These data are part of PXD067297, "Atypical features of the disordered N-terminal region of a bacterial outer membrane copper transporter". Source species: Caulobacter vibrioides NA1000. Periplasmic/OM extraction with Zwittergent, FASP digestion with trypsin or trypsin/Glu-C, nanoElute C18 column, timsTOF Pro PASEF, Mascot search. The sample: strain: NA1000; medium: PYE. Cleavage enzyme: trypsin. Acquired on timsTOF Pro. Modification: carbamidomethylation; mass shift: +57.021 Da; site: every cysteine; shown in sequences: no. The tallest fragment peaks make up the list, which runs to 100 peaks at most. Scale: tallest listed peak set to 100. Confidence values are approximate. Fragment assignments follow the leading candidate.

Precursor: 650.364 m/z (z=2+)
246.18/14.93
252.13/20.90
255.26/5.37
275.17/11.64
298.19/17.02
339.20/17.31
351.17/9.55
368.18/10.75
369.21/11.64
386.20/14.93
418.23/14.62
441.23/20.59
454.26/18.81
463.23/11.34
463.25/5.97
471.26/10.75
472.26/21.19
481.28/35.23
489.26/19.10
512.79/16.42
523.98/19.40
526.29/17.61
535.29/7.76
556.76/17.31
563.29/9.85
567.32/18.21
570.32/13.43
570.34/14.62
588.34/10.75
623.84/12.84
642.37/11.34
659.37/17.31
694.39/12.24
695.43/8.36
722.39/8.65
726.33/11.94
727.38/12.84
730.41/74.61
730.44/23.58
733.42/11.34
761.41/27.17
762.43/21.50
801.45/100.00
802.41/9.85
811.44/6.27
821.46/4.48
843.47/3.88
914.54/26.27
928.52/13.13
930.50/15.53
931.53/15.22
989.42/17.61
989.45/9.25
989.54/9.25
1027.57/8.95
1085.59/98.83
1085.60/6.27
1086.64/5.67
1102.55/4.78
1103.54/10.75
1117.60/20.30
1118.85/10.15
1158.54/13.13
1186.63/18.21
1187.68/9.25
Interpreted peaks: y2 +VK = 246.18, y4 +GD = 418.23, y5 +A = 489.26, y6 +V = 588.34, y7 +A = 659.37, y8 +A = 730.41, y9 +A = 801.45, y10 +I = 914.54, y13 +GSQ = 1186.63, b4 = 386.20, b6 +IA = 570.32, y5-H2O = 471.26, y11-H2O++ = 512.79, b5-H2O = 481.28, b8-H2O = 694.39
Potential peptides:
1. LGSQIAAAVAGDVK (almost certain)
Modified residues: none; Calculated mass: 1298.7194 Da; Intensity explained: 35%; Bonds covered: 9 of 13; Source protein: tRNA/rRNA methyltransferase (CCNA_01691, A0A0H3C8K3); Protein positions: 218-231; Protein's organism: Caulobacter vibrioides; Peptide ends: one end was not made by the enzyme; Order not shown by the fragments: G2-Q4, G11-D12, V13-K14